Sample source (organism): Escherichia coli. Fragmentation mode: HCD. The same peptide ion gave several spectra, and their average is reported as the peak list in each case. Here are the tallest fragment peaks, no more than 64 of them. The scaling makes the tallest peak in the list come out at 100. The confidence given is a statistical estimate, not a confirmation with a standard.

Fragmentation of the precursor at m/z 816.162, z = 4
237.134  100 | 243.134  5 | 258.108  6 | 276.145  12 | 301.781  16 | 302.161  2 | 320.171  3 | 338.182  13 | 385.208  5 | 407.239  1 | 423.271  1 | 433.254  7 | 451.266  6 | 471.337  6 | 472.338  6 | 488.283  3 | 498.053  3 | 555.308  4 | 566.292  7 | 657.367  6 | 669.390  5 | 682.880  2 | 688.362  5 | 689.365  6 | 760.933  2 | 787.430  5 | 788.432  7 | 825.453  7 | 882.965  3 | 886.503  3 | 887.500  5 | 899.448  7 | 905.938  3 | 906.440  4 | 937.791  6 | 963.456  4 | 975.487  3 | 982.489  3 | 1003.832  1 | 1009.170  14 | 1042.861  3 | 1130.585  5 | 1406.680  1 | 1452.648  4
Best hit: HVTLN[Deamidated]GSEESIITDDERPFVAHRPSAVQR
Confidence: 0.90
Not ruled out: none found
Chemical formula: C139H221N43O48
Bonds covered: 10 of 28
Stretches of unproven order: H1-V2, G6-D14, P18-H22, P24-R29
Peak assignments:
237.13	b2
1009.17	y27^3
338.18	b3
899.45	y24^3
825.45	y14^2
433.25	b4-18
566.29	b5
451.27	b4
937.79	y25^3
657.37	y6
882.97	y15^2
975.49	y26^3
320.17	b3-18
982.49	y17-17^2
682.88	y12^2
760.93	y13^2
423.27	a4
407.24	y7^2